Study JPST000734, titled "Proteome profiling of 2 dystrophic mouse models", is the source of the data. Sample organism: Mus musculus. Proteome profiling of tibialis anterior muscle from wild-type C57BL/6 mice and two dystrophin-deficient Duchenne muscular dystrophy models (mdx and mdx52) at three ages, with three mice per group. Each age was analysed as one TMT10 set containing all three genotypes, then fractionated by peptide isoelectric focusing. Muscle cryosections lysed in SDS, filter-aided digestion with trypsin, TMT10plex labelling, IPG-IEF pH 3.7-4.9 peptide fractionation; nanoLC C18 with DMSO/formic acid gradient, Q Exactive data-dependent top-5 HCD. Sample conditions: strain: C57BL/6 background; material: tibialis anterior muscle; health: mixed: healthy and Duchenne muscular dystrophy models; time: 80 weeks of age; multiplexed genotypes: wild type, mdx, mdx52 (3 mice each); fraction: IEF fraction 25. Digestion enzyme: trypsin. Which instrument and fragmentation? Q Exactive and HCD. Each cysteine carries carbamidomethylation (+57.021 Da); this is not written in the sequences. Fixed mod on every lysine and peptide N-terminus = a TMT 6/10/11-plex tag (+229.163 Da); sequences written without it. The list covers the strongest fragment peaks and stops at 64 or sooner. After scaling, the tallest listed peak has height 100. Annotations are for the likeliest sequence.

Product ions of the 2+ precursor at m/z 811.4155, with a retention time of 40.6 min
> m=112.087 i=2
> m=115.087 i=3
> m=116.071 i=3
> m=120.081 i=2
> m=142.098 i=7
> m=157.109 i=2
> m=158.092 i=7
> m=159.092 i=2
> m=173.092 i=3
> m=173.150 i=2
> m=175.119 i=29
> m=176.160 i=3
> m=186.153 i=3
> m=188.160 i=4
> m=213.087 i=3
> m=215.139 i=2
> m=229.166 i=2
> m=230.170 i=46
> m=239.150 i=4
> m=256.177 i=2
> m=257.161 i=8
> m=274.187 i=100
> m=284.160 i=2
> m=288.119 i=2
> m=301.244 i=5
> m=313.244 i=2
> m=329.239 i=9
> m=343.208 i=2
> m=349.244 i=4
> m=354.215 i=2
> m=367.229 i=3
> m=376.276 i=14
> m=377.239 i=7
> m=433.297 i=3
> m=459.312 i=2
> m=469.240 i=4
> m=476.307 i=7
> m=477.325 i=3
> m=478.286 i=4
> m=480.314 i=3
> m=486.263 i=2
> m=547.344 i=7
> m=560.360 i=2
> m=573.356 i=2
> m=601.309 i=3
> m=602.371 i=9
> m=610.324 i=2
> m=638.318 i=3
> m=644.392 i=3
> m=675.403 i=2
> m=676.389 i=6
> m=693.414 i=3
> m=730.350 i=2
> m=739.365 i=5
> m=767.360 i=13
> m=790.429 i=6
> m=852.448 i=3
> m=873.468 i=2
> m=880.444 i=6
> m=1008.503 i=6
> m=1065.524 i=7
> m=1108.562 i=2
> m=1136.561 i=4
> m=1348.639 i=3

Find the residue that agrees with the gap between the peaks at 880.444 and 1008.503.
With a residue mass of 128.059, glutamine (Q) matches the gap of 128.059.

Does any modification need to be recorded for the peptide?
Yes, list deamidation on N10.

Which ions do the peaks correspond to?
{"y1 +R": 175.12, "y2 +V": 274.19, "y4 +PN[Deamidated]": 486.26, "b1 +F": 377.24, "b2 +T": 478.29, "b3 +C": 638.32, "b4 +E": 767.36, "b5 +I": 880.44, "b6 +Q": 1008.50, "b7 +G": 1065.52, "b8 +A": 1136.56, "b10 +PN[Deamidated]": 1348.64, "y1-H2O": 157.11, "y1-NH3": 158.09, "y2-H2O": 256.18, "y2-NH3": 257.16, "y4-NH3": 469.24, "a1": 349.24, "a3": 610.32, "a4": 739.37, "a5": 852.45, "a8": 1108.56, "int PN[Deamidated]": 213.09, "immonium R-NH3": 112.09, "immonium F": 120.08, "cleaved tag": 230.17}

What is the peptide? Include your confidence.
FTCEIQGAPN[Deamidated]VR
Match probability: 99%

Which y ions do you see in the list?
y1, y2 and y4.

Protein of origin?
Titin (Ttn, A2ASS6), residues 4363 to 4374.

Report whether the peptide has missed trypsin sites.
None.

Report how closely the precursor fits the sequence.
+2.0 ppm, based on a calculated m/z of 811.4139.